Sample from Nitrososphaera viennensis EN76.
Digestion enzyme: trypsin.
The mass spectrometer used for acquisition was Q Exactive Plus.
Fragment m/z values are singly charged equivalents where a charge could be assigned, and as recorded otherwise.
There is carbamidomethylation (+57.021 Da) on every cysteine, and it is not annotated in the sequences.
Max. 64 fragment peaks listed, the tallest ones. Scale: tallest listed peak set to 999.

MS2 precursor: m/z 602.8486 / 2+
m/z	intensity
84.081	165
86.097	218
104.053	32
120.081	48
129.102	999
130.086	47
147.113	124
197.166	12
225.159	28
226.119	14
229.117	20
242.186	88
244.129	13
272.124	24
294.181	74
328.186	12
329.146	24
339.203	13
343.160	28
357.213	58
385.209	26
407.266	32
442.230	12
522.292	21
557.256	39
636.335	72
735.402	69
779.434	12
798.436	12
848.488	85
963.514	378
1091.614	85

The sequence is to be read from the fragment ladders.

At charge 2+, a precursor m/z of 602.8486 gives a neutral mass of 1203.683 Da.

The y ions, taken from the C-terminus, build up from water plus a proton (19.018):
y1 147.113: +128.095 = K
y2 294.181: +147.068 = F
y3 407.266: +113.085 = L/I
y4 522.292: +115.026 = D
y5 636.335: +114.043 = N
y6 735.402: +99.067 = V
y7 848.488: +113.086 = L/I
y8 963.514: +115.026 = D
y9 1091.614: +128.100 = K
End of the y ladder to MH+: 113.08 = L/I

Take a proton (1.007) as the start and read the b series from the N-terminus:
b2 242.186: +241.179 = a mass that would fit K + L/I
b3 357.213: +115.027 = D
b 798.436: +441.223 = an unresolved gap
How far from the last b ion to MH+ minus water? 388.24 = an unresolved gap

The peptide comes out as LKDLVNDLFK, calculated mass 1203.686 Da. The masses do not tell L from I, so that choice is not read from the ladders.

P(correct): 0.99
Peaks accounted for:
84.081 → immonium K-17
86.097 → immonium L/I
120.081 → immonium F
129.102 → y(1)-18
130.086 → y(1)-17
147.113 → y(1)
225.159 → b(2)-17
229.117 → int(DL)
242.186 → b(2)
244.129 → int(KD)
294.181 → y(2)
328.186 → int(DLV)
329.146 → int(VND)
339.203 → b(3)-18
343.160 → int(NDL)
357.213 → b(3)
407.266 → y(3)
442.230 → int(DLVN)
522.292 → y(4)
636.335 → y(5)
735.402 → y(6)
798.436 → b(7)
848.488 → y(7)
963.514 → y(8)
1091.614 → y(9)